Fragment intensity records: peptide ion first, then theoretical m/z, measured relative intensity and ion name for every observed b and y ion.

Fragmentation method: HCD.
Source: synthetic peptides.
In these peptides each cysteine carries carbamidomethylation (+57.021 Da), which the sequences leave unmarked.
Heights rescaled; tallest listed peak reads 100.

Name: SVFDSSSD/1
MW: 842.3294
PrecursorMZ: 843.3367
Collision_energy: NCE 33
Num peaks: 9
187.108 100 b2
221.077 33 y2
308.109 13 y3
334.176 21 b3
395.141 11 y4
449.203 19 b4
510.168 7 y5
536.235 9 b5
657.236 12 y6

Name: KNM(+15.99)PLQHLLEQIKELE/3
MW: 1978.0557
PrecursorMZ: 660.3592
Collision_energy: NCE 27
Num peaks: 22
148.060 100 y1
261.145 50 y2
390.181 10 b3
433.221 80 b7^2
489.763 90 b8^2
518.282 20 y4
546.305 50 b9^2
610.826 30 b10^2
626.351 10 y10^2
631.366 20 y5
674.856 50 b11^2
728.376 20 b6
731.398 50 b12^2
759.425 10 y6
795.445 40 b13^2
859.967 40 b14^2
865.435 20 b7
868.966 10 y14^2
888.467 30 y7
916.509 30 b15^2
925.988 30 y15^2
1001.551 30 y8

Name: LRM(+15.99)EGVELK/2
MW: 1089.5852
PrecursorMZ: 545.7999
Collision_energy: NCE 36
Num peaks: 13
147.113 95 y1
260.197 82 y2
270.192 7 b2
302.150 8 b5^2
337.690 16 y6^2
351.684 5 b6^2
389.239 8 y3
545.329 13 y5
603.292 20 b5
674.372 21 y6
702.360 34 b6
831.403 100 b7
944.487 13 b8

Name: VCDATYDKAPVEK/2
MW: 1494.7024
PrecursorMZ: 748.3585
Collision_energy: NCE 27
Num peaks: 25
147.113 27 y1
260.106 53 b2
276.155 33 y2
375.133 43 b3
375.224 6 y3
446.170 22 b4
472.277 67 y4
543.314 27 y5
547.218 8 b5
561.295 24 y10^2
618.809 23 y11^2
671.409 29 y6
675.306 4 b12^2
698.824 100 y12^2
710.281 11 b6
786.436 27 y7
825.308 13 b7
949.499 46 y8
953.403 7 b8
1024.440 33 b9
1050.547 45 y9
1121.584 28 y10
1220.562 26 b11
1236.611 77 y11
1349.604 15 b12

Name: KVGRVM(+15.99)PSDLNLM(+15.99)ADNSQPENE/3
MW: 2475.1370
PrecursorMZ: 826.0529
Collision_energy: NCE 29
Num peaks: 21
148.060 13 y1
262.103 45 y2
344.202 2 b6^2
391.146 5 y3
488.199 100 y4
493.758 4 b9^2
550.300 5 b10^2
607.322 13 b11^2
616.257 2 y5
663.864 14 b12^2
687.397 12 b6
737.381 14 b13^2
772.900 8 b14^2
830.413 14 b15^2
887.435 13 b16^2
930.951 19 b17^2
994.980 46 b18^2
1108.028 6 b20^2
1165.049 2 b21^2
1174.528 6 y21^2
1213.636 2 b11

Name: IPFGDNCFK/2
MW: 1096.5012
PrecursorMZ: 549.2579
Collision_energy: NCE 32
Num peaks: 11
147.113 6 y1
211.144 9 b2
294.181 4 y2
444.189 4 y7^2
454.212 5 y3
492.716 100 y8^2
568.255 13 y4
683.282 4 y5
740.303 70 y6
887.372 79 y7
984.424 25 y8

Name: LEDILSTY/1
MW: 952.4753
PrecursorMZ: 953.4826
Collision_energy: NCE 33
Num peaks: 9
182.081 3 y1
243.134 17 b2
283.129 8 y2
358.161 100 b3
370.161 2 y3
471.245 38 b4
584.329 6 b5
671.361 2 b6
772.409 1 b7

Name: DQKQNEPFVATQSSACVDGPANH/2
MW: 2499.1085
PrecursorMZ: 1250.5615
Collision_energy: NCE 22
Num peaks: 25
156.077 5 y1
270.120 8 y2
438.210 7 y4
495.231 100 y5
500.246 13 b4
610.258 12 y6
614.289 6 b5
709.326 5 y7
743.332 34 b6
869.357 9 y8
940.394 6 y9
987.453 8 b8
1027.426 6 y10
1064.971 6 y20^2
1086.521 20 b9
1114.458 13 y11
1129.019 19 y21^2
1157.559 12 b10
1173.027 16 b22^2
1193.048 61 y22^2
1242.517 44 y12
1258.606 5 b11
1343.564 5 y13
1386.665 4 b12
1414.602 10 y14

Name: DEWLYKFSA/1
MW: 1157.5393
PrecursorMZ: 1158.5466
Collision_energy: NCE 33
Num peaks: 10
245.077 13 b2
324.155 3 y3
431.156 100 b3
452.250 23 y4
544.240 35 b4
615.314 9 y5
707.304 6 b5
728.398 2 y6
982.467 10 b7
1069.499 2 b8

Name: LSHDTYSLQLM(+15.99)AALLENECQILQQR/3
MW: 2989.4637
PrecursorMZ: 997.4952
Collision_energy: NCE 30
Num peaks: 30
175.119 39 y1
201.123 6 b2
303.178 58 y2
431.236 92 y3
453.209 8 b4
523.251 24 b9^2
544.320 100 y4
554.257 6 b5
579.793 21 b10^2
653.311 35 b11^2
657.404 27 y5
688.829 29 b12^2
715.856 5 y11^2
717.320 20 b6
724.348 29 b13^2
785.463 23 y6
804.352 18 b7
917.436 24 b8
945.493 65 y7
1045.495 80 b9
1074.536 44 y8
1158.579 30 b10
1188.579 62 y9
1305.614 9 b11
1317.622 70 y10
1376.651 8 b12
1430.706 39 y11
1447.689 17 b13
1543.790 21 y12
1560.773 8 b14

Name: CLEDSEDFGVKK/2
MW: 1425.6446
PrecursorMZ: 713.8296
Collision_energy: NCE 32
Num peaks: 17
147.113 16 y1
274.122 62 b2
275.208 26 y2
374.276 6 y3
403.165 25 b3
431.298 16 y4
518.192 10 b4
577.272 5 y10^2
578.366 37 y5
633.814 8 y11^2
693.393 17 y6
822.436 10 y7
849.293 3 b7
909.468 35 y8
1024.495 54 y9
1153.537 100 y10
1266.621 7 y11